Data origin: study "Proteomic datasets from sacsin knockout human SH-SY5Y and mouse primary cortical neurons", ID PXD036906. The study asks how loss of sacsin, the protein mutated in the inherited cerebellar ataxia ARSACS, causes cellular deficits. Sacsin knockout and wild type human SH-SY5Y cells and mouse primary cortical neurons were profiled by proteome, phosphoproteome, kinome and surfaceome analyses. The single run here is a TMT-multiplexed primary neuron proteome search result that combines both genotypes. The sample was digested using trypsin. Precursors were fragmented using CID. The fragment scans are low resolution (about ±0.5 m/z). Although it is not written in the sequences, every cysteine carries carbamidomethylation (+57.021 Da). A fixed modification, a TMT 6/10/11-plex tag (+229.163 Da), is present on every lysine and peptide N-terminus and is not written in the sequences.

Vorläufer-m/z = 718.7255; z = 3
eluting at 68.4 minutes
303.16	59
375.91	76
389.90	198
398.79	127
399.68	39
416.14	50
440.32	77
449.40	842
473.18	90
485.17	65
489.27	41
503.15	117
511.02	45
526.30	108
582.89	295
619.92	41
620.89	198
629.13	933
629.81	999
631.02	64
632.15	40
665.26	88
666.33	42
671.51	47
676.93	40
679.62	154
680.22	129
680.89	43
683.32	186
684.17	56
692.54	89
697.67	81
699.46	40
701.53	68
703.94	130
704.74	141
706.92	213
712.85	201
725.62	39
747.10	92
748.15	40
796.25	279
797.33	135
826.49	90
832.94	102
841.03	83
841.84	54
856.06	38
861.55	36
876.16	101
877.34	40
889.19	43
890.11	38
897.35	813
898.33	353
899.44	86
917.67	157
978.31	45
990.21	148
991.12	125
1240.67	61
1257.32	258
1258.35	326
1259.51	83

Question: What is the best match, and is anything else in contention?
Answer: IAAPTITPGLNEDESLQR - 0.99

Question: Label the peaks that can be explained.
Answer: {"303.16": "y2", "416.14": "y3", "449.40": "b7²⁺", "503.15": "y4", "526.30": "b9²⁺", "582.89": "b10²⁺", "629.81": "y11²⁺", "665.26": "b5-H2O", "666.33": "b5-H2O isotope", "679.62": "y12²⁺", "683.32": "b5", "684.17": "b5 isotope", "704.74": "b12²⁺", "712.85": "p-H2O³⁺", "747.10": "y6", "748.15": "y6 isotope", "796.25": "b6", "797.33": "b6 isotope", "826.49": "b14²⁺ or y15-H2O²⁺", "876.16": "y7", "877.34": "y7 isotope", "897.35": "b7", "898.33": "b7 isotope", "990.21": "y8", "1257.32": "y11"}